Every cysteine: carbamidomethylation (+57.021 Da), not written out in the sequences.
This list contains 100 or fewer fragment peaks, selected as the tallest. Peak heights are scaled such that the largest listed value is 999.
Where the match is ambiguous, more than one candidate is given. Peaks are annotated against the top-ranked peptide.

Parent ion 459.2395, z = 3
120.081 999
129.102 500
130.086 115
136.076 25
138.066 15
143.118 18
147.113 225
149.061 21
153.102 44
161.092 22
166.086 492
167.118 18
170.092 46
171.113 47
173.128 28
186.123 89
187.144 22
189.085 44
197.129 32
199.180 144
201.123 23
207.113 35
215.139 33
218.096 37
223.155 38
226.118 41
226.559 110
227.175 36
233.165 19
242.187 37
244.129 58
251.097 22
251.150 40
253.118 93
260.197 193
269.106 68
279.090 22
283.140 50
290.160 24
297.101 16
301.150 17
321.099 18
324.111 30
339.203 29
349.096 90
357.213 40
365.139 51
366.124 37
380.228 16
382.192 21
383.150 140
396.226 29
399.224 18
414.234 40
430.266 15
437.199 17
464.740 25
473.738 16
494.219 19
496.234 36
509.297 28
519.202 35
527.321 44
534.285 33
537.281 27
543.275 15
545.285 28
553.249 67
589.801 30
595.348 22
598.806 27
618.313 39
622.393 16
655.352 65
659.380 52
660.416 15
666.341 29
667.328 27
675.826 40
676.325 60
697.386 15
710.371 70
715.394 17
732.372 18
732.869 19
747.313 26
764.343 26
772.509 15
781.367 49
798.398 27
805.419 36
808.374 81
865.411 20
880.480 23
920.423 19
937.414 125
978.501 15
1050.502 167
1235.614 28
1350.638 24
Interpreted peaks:
- 166.086: y1
- 253.118: y2
- 595.348: y5
- 710.371: y6
- 880.480: y8
- 383.150: b3
- 496.234: b4
- 666.341: b6
- 781.367: b7
- 365.139: b3-H2O
- 366.124: b3-NH3
- 764.343: b7-NH3
- 218.096: a2
- 357.213: internal IDK
- 382.192: internal MHI
- 399.224: internal IGID
- 414.234: internal GIDK
- 430.266: internal KITS
- 120.081: immonium F
Best candidate: NMHIGIDKITSF
Confidence: confident
Other candidates: none
Molecular formula: C61H98N16O18S
Monoisotopic mass: 1374.6966 Da
Precursor error: +0.1 ppm
Cleavages seen: 6 of 11
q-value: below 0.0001
Protein: 3-oxoacyl-[acyl-carrier-protein] synthase 2 (Ferpe_0891, H9UBW0)
Residues: 29-40
Protein's organism: Fervidobacterium pennivorans

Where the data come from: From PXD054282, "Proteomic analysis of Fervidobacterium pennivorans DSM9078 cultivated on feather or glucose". The specimen is from Fervidobacterium pennivorans DSM 9078. Cleaved with trypsin. Analysis was carried out on Orbitrap Exploris 480.